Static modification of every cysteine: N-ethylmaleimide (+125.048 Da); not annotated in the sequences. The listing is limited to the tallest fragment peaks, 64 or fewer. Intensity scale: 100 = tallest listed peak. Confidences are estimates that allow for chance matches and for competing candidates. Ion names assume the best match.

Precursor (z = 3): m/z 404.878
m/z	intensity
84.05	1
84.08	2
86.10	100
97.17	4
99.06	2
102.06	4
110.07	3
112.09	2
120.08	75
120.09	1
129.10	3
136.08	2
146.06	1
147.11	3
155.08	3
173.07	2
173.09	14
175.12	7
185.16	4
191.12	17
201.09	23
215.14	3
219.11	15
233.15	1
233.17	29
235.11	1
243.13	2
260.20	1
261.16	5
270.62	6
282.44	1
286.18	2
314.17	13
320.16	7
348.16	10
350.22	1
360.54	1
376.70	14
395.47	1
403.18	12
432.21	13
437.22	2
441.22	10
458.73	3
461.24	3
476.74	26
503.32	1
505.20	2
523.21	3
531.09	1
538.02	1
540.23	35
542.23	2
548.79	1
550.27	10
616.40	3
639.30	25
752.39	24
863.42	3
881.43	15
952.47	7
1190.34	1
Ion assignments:
84.05 immonium E-H2O
86.10 immonium L/I
102.06 immonium E
110.07 immonium H
112.09 immonium R-NH3
120.08 immonium F
173.09 internal AE-CO
175.12 y(1)
191.12 internal FA-CO
201.09 internal AE
215.14 internal EL-CO
219.11 internal FA
233.17 a(2)
243.13 internal EL
261.16 b(2)
270.62 y(3)++
314.17 internal AEL
320.16 y(4)++
348.16 internal FAE
350.22 internal LVH
376.70 y(5)++
403.18 y(2)
432.21 y(6)-H2O++
441.22 y(6)++
461.24 b(4)
476.74 y(7)++
523.21 y(3)-NH3
540.23 y(3)
550.27 y(8)++
639.30 y(4)
752.39 y(5)
863.42 y(6)-H2O
881.43 y(6)
952.47 y(7)
Top hit: LFAELVHCR 99%
PTMs: only the fixed ones | Elemental formula: C55H85N15O14S | Calculated mass: 1211.6121 Da | Matched intensity: 91% | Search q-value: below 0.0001 | Protein's organism: Drosophila melanogaster | Order taken from the database: none

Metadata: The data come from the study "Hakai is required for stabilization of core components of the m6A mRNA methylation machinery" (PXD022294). organism=Drosophila melanogaster. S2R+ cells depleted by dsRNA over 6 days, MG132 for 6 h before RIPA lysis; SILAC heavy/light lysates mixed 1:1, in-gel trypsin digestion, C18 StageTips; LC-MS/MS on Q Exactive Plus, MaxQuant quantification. The sample: strain: S2R+; material: cells; genotype: control knockdown (lacZ dsRNA). Cleaved with trypsin. How were the spectra acquired? On Q Exactive Plus, using HCD.